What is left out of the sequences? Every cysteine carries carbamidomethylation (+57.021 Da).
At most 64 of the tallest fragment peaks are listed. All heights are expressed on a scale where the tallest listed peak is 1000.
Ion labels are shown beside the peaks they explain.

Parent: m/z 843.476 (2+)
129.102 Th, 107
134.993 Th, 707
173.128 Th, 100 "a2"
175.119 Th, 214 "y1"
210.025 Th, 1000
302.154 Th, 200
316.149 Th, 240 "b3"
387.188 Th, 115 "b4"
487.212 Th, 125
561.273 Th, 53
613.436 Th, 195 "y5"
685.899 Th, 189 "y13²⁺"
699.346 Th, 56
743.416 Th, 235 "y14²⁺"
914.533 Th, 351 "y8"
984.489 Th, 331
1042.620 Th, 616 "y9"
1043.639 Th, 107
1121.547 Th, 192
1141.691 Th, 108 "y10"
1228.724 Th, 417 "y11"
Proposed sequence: SLDAASVKDADILLVR
Probability: 99%
Calculated mass: 1684.9359 Da
Share of listed intensity explained: 49%
Organism: Pseudomonas putida
Neutral mass: 1684.937 Da

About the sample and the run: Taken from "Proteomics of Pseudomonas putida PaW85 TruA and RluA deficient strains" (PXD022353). organism=Pseudomonas putida KT2440. Experimental condition: strain: PaW85 (KT2440 isogenic); material: whole cells; genotype: rluA deletion; medium: M9 glucose + casamino acids; time: mid-log phase. The protease here was trypsin. What were the spectra measured on? LTQ Orbitrap XL.